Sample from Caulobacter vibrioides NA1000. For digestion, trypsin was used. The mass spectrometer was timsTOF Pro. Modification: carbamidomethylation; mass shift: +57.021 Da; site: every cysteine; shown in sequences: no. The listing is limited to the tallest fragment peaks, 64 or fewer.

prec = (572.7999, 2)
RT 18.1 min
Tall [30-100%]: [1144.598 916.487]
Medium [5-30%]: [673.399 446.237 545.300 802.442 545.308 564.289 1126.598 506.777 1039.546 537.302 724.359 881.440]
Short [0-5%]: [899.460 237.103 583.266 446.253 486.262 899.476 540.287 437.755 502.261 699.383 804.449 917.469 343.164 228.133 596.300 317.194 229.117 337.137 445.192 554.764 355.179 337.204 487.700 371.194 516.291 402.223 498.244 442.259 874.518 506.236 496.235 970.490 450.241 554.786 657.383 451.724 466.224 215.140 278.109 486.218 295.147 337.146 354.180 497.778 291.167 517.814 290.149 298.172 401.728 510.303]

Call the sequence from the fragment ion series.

Precursor neutral mass is 1143.585 Da (m/z 572.7999, charge state 2+).

Start at 19.018 (water plus a proton) and follow the y series from the C-terminus:
y? 317.194: +298.176 = a stretch of undetermined residues
y? 446.237: +129.043 = E
y? 545.308: +99.071 = V
y? 673.399: +128.091 = K
y? 802.442: +129.043 = E
y? 916.487: +114.045 = N
Subtracting the last y ion from MH+: 228.11 = a gap (could be D + L/I, or E + V, or M + P, or N + N, in either order)

b series from the N-terminal end, starting value H+ (1.007):
b2 229.117: +228.110 = a gap (could be D + L/I, or E + V, or M + P, in either order)
b3 343.164: +114.047 = N
b? 899.460: +556.296 = a stretch of undetermined residues
b? 970.490: +71.030 = A
Beyond the last b ion, up to the whole peptide (MH+, less water): 156.09 = R

Across the two ladders, b 899.460 to the complement of y 317.194: 71.05 = A

From these steps alone: {228.110}NEKVEAAR.

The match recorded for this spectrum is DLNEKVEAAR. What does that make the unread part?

Gap 228.110 -> DL (228.111)
The peptide's calculated mass is 1143.588 Da.

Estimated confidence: confident
Explained peaks:
m/z 229.117: b2
m/z 317.194: y3
m/z 337.204: y6++
m/z 343.164: b3
m/z 371.194: internal VEAA
m/z 401.728: y7++
m/z 446.237: y4
m/z 450.241: y8-NH3++
m/z 506.777: y9-NH3++
m/z 545.308: y5
m/z 564.289: precursor-NH3++
m/z 583.266: b5-NH3
m/z 673.399: y6
m/z 802.442: y7
m/z 881.440: b8-H2O
m/z 899.460: b8
m/z 916.487: y8
m/z 970.490: b9
m/z 1144.598: precursor